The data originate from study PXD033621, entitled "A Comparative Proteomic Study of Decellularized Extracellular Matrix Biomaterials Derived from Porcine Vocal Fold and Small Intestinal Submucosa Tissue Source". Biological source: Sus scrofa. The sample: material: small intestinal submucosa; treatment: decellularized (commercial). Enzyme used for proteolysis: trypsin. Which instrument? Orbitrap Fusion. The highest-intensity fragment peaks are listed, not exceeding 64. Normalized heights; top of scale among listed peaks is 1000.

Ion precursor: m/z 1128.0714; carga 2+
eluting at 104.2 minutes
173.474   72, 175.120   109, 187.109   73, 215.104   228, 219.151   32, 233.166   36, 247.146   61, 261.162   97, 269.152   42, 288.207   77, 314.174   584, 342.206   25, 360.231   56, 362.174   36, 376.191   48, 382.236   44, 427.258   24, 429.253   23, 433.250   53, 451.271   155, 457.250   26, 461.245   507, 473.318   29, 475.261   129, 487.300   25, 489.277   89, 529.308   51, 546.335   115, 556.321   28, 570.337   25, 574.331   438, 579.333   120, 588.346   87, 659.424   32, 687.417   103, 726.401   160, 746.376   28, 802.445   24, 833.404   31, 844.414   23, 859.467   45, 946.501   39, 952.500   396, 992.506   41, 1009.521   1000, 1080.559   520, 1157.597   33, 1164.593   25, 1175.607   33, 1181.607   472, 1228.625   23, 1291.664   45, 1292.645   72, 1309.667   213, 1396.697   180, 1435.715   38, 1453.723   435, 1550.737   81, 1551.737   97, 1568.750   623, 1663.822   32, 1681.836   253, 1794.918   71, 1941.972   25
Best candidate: DVVFLIDGSQTAGPEFQYIR - 0.99
Chemical formula: C103H155N25O32; Calculated monoisotopic mass: 2254.1270 Da; Precursor mass error: +0.6 ppm; Matched intensity: 91%; Cleavages seen: 17 of 19; Observed mass: 2254.128 Da; Residues whose order the peaks leave open: D1-V2, P14-E15
Peak annotations: 175.120 is y1, 187.109 is a2, 215.104 is b2, 219.151 is VF-CO internal, 233.166 is FL-CO internal, 247.146 is VF internal, 261.162 is FL internal, 288.207 is y2, 314.174 is b3, 342.206 is LID internal, 360.231 is VFL internal, 433.250 is a4, 451.271 is y3, 461.245 is b4, 473.318 is VFLI internal, 489.277 is FLID internal, 546.335 is a5, 556.321 is b5-H2O, 574.331 is b5, 579.333 is y4, 659.424 is a6, 687.417 is b6, 726.401 is y5, 802.445 is b7, 859.467 is b8, 946.501 is b9, 952.500 is y7, 1009.521 is y8, 1080.559 is y9, 1157.597 is b11-H2O, 1175.607 is b11, 1181.607 is y10, 1228.625 is b12-H2O, 1291.664 is y11-H2O, 1292.645 is y11-NH3, 1309.667 is y11, 1396.697 is y12, 1435.715 is y13-H2O, 1453.723 is y13, 1550.737 is y14-H2O, 1551.737 is y14-NH3, 1568.750 is y14, 1663.822 is y15-H2O, 1681.836 is y15, 1794.918 is y16